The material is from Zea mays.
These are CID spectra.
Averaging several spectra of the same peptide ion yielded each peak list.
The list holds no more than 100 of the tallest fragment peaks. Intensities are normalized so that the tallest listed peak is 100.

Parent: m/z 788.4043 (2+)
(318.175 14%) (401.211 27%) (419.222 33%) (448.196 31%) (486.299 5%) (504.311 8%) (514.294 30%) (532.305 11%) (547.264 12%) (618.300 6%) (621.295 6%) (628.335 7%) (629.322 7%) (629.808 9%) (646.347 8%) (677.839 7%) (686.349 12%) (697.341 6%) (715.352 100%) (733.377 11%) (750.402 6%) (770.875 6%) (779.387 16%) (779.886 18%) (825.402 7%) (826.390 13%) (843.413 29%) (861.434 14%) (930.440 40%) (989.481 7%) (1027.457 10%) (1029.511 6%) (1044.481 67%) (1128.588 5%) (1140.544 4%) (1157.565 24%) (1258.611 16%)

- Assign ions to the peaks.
  b3 (318.18), b4-18 (401.21), b4 (419.22), y4 (448.20), a5 (504.31), b5-18 (514.29), b5 (532.31), y5 (547.26), y6 (618.30), y12-17(2+) (621.30), b6-18 (628.34), b6-17 (629.32), y12(2+) (629.81), b6 (646.35), y13-17(2+) (677.84), y13(2+) (686.35), y7-18 (697.34), y7 (715.35), b7 (733.38), parent-18(2+) (779.39), parent-17(2+) (779.89), y8-18 (825.40), y8 (843.41), b8 (861.43), y9 (930.44), y10-17 (1027.46), y10 (1044.48), b11 (1128.59), y11-17 (1140.54), y11 (1157.57), y12 (1258.61)

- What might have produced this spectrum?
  {"GFLTINSQPAVN[Deamidated]GEK": 0.99}